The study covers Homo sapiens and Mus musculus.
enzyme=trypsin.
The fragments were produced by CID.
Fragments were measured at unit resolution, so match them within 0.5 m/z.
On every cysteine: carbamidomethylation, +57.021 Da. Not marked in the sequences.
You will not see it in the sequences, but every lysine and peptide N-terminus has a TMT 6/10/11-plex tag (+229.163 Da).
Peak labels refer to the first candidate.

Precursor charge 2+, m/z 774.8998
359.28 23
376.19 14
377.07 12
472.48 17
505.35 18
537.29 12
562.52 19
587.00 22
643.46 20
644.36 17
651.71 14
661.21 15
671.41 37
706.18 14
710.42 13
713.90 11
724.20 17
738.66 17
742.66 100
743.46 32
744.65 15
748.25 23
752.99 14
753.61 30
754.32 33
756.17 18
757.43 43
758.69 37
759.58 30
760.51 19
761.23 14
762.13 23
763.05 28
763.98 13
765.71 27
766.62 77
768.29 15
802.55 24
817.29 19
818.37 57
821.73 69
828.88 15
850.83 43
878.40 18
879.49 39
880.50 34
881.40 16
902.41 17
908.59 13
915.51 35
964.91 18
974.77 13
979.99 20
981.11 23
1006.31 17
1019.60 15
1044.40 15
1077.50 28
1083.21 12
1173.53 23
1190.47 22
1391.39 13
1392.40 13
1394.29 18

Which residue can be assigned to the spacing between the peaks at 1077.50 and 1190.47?
The residue mass of leucine or isoleucine (L/I) is 113.08, which matches the gap of 112.97.

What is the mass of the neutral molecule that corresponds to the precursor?
By the relation M = (m/z − 1.00728) × 2, M is 1547.785 Da.

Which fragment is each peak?
376.19 y3 +NSR | 505.35 y4 +E | 878.40 y7 +MLE | 1077.50 y9 +AQ | 1190.47 y10 +I | 359.28 b1 +E | 671.41 b4 +IAQ | 802.55 b5 +M | 915.51 b6 +L | 643.46 a4 | 1173.53 b8 or y10-17

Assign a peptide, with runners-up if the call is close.
EIAQMLEENSR (confidence 99%)

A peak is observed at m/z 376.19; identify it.
Assignment for m/z 376.19: y3, i.e. the last 3 residues (NSR), charge 1+.

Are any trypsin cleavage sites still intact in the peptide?
Zero.